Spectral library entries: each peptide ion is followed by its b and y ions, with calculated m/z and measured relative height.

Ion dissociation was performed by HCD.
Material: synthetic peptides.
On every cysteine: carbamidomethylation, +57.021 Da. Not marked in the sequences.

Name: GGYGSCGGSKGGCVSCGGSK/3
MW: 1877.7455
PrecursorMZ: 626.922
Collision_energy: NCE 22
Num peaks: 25
115.050 10 b2+
278.114 90 b3+
335.135 80 b4+
422.167 60 b5+
427.678 20 y8++
456.187 10 b10++
484.698 20 b11++
508.218 20 y5+
548.747 20 y11++
582.198 50 b6+
592.263 30 y12++
593.224 40 b13++
595.250 120 y6+
620.774 80 y13++
642.758 40 b14++
649.285 460 y14++
686.274 10 b15++
694.319 60 y7+
729.300 509 y15++
772.816 410 y16++
801.327 999 y17++
854.349 30 y8+
882.859 70 y18++
911.371 20 y9+
968.392 40 y10+

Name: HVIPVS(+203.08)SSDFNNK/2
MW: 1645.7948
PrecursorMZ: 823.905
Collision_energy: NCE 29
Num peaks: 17
147.113 20 y1+
237.135 979 b2+
261.156 50 y2+
350.219 999 b3+
375.199 40 y3+
522.267 100 y4+
546.340 40 b5+
637.294 20 y5+
705.841 10 y11++
724.326 30 y6+
811.358 40 y7+
923.483 20 b7+
1101.469 20 y8+
1125.542 10 b9+
1297.591 360 y10+
1410.675 130 y11+
1509.743 10 y12+

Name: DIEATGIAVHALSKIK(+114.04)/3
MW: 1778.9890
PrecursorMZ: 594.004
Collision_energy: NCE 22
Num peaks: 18
229.118 220 b2+
261.156 50 y1+
358.161 120 b3+
374.240 20 y2+
429.198 60 b4+
455.777 20 y7++
505.311 10 y8++
530.246 40 b5+
540.830 90 y9++
589.367 20 y4+
597.372 50 y10++
625.883 260 y11++
676.406 330 y12++
702.451 10 y5+
711.925 450 y13++
773.488 10 y6+
776.446 999 y14++
910.547 20 y7+

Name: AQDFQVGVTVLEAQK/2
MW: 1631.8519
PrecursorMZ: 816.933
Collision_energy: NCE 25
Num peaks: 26
147.113 30 y1+
200.103 210 b2+
275.171 30 y2+
315.130 250 b3+
346.208 90 y3+
462.198 120 b4+
475.251 100 y4+
588.335 120 y5+
590.257 120 b5+
659.872 10 y12++
687.404 70 y6+
689.325 210 b6+
746.347 40 b7+
781.415 20 y14++
788.451 300 y7+
845.415 70 b8+
887.520 100 y8+
944.541 999 y9+
946.463 20 b9+
1043.609 470 y10+
1045.531 20 b10+
1158.615 20 b11+
1171.668 240 y11+
1287.658 10 b12+
1318.737 120 y12+
1433.763 230 y13+

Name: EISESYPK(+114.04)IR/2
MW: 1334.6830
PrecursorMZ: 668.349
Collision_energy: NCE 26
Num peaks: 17
175.119 90 y1+
243.134 160 b2+
288.203 30 y2+
330.166 40 b3+
439.248 20 y6++
459.209 30 b4+
503.769 20 y7++
530.341 30 y3+
546.241 40 b5+
547.285 210 y8++
603.828 20 y9++
627.394 999 y4+
709.304 20 b6+
790.457 260 y5+
877.489 430 y6+
1006.532 130 y7+
1093.564 549 y8+

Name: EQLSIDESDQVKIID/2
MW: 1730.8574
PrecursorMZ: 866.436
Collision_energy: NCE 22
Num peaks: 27
247.129 350 y2+
258.108 450 b2+
360.213 110 y3+
371.193 260 b3+
458.225 140 b4+
488.308 490 y4+
571.309 70 b5+
587.376 100 y5+
686.336 50 b6+
686.833 190 b12++
715.435 60 y6+
737.885 60 y13++
743.375 999 b13++
799.917 599 b14++
815.378 50 b7+
830.462 100 y7+
917.494 140 y8+
1017.437 50 b9+
1046.536 110 y9+
1145.496 80 b10+
1161.563 509 y10+
1244.564 250 b11+
1274.647 180 y11+
1361.679 360 y12+
1372.659 90 b12+
1474.764 170 y13+
1485.743 110 b13+

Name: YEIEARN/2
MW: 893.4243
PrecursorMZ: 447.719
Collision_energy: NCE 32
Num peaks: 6
289.162 50 y2+
293.113 360 b2+
360.199 370 y3+
489.242 350 y4+
602.326 999 y5+
731.368 450 y6+

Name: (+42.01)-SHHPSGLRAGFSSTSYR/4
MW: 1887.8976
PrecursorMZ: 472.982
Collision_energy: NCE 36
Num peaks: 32
175.119 360 y1+
202.587 40 b3++
263.635 30 y4++
267.109 999 b2+
294.630 40 b5++
338.182 240 y2+
348.177 30 b10+++
404.168 450 b3+
425.214 779 y3+
426.211 140 b12+++
457.733 20 b8++
495.920 40 y14+++
521.763 160 b10++
526.262 480 y4+
541.606 20 y15+++
566.281 30 y10++
587.292 20 y16+++
595.297 150 b11++
613.294 280 y5+
622.823 20 y11++
638.813 60 b12++
651.333 350 y12++
682.329 40 b13++
694.849 729 y13++
700.326 130 y6+
743.376 310 y14++
811.905 20 y15++
847.394 20 y7+
904.416 50 y8+
914.459 20 b8+
975.453 80 y9+
1042.518 10 b10+